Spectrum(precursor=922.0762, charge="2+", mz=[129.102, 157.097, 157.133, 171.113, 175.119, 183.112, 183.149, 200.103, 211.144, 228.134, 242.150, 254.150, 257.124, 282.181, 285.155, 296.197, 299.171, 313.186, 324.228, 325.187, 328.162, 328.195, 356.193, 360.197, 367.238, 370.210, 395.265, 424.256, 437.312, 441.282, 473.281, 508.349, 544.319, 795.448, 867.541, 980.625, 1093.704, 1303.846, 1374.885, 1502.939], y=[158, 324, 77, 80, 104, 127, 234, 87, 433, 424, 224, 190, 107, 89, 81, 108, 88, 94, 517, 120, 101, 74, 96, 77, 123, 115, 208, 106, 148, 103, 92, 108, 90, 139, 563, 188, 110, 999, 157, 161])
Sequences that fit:
#1 GVALGAAPLLLPLLALGAGR, 99%
Modified residues: none | Formula: C86H151N23O21 | Calculated monoisotopic mass: 1842.1455 Da | Precursor error: -4.1 ppm | Explained intensity: 78% | Backbone bonds with an ion: 12 of 19 | Protein match: Uncharacterized protein (PTTT1_LOCUS9473, A0A8J9SXT2) | Taxon: Phaeodactylum tricornutum | Neutral mass: 1842.138 Da | Order not fixed by the main ion series: G1-V2, G5-A6, P8-L9, P12-L14, G17-G19
Peak annotations:
a2	129.102
b2	157.097
internal-VA	171.113
y1	175.119
internal-PL-CO	183.149
internal-GAA	200.103
internal-PL	211.144
b3	228.134
internal-ALG	242.150
internal-APL	282.181
internal-LGAG	299.171
internal-ALGA	313.186
internal-PLL	324.228
y4	360.197
internal-APLL	395.265
internal-PLLL	437.312
y5	473.281
internal-PLLAL	508.349
y6	544.319
y9	867.541
y10	980.625
y11	1093.704
y13	1303.846
y14	1374.885
y16	1502.939

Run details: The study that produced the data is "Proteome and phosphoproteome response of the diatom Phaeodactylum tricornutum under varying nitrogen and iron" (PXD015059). The sample derives from Phaeodactylum tricornutum. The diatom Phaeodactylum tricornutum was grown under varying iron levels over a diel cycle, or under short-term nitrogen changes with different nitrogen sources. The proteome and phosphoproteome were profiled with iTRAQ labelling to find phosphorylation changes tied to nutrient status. Conditions of this sample: material: cells. Digest: trypsin. Mass spectrometer used: LTQ Orbitrap Velos.